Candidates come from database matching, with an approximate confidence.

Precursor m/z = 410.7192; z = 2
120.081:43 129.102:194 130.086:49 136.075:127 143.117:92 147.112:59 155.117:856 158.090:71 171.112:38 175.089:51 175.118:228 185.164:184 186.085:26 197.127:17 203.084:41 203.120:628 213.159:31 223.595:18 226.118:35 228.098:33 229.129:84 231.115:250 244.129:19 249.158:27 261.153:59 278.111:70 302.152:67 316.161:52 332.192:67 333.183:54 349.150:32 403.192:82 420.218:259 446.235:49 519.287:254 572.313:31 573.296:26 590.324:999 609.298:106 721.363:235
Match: VMAVSSAR - 0.99
Chemical formula: C33H61N11O11S
Precursor error: -4.2 ppm
Share of listed intensity explained: 63%
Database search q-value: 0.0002
Protein: Zinc finger CCCH-type antiviral protein 1-like (Zc3hav1l, Q8BFR1)
Precursor neutral mass: 819.424 Da
Order not fixed by the main ion series: S6-A7
Assignments: internal AV-CO (143.12), y1-NH3 (158.09), internal AV (171.11), internal MA-CO (175.09), y1 (175.12), internal MA (203.08), a2 (203.12), y2-NH3 (229.13), b2 (231.12), b3 (302.15), y3-NH3 (316.16), y3 (333.18), y4-NH3 (403.19), y4 (420.22), y5 (519.29), y6-H2O (572.31), y6-NH3 (573.30), y6 (590.32), y7 (721.36)

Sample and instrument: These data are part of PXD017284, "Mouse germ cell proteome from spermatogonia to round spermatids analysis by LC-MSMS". Sample origin: Mus musculus. Proteomic profiling of mouse male germ cells isolated at nine sub-stages of spermatogenesis, from spermatogonia through meiosis to round spermatids. Each sample's peptides were split into five high-pH fractions and each fraction was analysed three times. For digestion, trypsin was used. For these measurements the instrument was Q Exactive HF and fragmentation was done by HCD.